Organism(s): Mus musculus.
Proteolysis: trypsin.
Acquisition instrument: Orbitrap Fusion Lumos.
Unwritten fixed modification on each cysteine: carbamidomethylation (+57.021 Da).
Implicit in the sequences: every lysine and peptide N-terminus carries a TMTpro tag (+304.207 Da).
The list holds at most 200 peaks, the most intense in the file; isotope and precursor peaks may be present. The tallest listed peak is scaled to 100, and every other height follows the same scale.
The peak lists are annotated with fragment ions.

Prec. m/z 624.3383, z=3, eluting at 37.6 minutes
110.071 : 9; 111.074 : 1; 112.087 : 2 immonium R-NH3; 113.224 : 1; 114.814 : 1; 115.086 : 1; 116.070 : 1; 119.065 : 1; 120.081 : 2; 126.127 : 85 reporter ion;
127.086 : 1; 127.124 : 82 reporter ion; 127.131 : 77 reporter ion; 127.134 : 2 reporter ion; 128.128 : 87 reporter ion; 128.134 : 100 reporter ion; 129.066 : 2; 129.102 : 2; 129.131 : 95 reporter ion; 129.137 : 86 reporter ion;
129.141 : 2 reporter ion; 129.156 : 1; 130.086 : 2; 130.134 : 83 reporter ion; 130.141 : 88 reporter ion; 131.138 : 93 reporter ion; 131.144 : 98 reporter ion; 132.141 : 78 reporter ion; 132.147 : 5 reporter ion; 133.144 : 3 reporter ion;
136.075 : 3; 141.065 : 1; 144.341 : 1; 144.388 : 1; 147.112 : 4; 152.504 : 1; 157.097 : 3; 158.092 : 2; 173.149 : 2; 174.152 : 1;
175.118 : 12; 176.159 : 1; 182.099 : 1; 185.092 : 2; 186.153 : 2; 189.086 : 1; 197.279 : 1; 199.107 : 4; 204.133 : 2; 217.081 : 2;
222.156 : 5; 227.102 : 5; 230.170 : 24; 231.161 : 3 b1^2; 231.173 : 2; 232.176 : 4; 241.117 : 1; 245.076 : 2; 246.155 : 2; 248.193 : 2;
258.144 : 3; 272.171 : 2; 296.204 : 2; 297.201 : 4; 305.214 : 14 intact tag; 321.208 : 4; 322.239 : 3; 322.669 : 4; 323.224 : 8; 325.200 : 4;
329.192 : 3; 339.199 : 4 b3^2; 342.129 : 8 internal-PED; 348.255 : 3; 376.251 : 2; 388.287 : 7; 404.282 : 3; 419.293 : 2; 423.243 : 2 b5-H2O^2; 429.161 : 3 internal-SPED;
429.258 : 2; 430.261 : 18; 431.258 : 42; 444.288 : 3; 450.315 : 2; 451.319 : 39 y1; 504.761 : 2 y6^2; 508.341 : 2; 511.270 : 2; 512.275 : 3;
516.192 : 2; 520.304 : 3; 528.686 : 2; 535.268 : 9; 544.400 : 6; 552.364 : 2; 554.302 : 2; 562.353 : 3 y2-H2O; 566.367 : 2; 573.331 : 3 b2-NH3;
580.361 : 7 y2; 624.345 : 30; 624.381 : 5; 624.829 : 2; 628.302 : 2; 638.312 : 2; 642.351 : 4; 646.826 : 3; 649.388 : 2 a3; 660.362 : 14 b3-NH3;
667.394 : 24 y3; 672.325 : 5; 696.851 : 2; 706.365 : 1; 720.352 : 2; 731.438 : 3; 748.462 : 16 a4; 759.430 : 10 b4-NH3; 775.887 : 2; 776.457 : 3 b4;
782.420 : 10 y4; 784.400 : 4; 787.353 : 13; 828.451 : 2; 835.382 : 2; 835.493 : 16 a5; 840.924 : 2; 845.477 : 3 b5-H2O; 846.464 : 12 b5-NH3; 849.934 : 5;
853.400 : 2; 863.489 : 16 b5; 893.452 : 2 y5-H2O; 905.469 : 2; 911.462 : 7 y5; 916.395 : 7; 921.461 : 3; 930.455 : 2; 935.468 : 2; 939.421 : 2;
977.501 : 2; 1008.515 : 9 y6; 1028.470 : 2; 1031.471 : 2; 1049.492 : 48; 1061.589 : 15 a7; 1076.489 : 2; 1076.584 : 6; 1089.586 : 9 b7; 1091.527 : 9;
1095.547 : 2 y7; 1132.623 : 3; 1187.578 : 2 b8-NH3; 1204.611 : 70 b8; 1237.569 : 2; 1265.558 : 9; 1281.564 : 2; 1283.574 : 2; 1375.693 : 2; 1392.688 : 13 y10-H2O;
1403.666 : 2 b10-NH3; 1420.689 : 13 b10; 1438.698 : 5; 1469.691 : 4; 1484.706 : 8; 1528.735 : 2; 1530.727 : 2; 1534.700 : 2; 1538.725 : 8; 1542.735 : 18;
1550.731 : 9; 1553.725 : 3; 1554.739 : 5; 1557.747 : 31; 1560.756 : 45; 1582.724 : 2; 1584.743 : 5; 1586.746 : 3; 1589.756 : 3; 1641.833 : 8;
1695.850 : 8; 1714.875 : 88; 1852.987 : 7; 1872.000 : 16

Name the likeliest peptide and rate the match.
RESVSPEDSEK, 0.99